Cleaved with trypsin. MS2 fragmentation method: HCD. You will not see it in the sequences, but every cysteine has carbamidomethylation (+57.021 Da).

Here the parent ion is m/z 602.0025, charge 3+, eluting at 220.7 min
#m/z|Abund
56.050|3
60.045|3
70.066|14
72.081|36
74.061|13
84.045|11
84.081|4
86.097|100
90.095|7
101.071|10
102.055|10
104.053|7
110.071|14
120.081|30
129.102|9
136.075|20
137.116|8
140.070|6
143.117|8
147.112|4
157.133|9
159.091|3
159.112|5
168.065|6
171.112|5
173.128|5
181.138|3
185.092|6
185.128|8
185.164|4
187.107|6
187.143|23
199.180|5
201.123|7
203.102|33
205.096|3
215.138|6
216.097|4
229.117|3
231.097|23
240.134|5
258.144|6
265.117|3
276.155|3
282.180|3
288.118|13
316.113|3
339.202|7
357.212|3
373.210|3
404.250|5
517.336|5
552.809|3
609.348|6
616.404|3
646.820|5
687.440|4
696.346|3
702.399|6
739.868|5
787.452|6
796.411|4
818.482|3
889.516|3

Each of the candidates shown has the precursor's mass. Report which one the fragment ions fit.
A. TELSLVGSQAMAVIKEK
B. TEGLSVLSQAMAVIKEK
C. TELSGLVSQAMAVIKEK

B - TEGLSVLSQAMAVIKEK. Matches among the b and y ions: 12 for A, 15 for B and 12 for C.

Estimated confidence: firm
Ion assignments: y1 (147.112) | y1 2+ (74.061) | y2 (276.155) | y3 (404.250) | y4 (517.336) | y5 (616.404) | y6 (687.440) | y7 (818.482) | y8 (889.516) | y10 2+ (552.809) | y11 2+ (609.348) | y13 2+ (702.399) | y15 2+ (787.452) | b2 (231.097) | b3 (288.118) | y1-H2O (129.102) | y2-H2O (258.144) | a2 (203.102) | internal GL-CO (143.117) | internal SV-CO (159.112) | internal GL (171.112) | internal LS-CO (173.128) | internal SV (187.107) | internal LS (201.123) | internal SQ (216.097) | internal GLSV (357.212) | imm. S (60.045) | imm. V (72.081) | imm. E-H2O (84.045) | imm. K-NH3 (84.081) | imm. L/I (86.097) | imm. Q (101.071) | imm. E (102.055) | imm. M (104.053)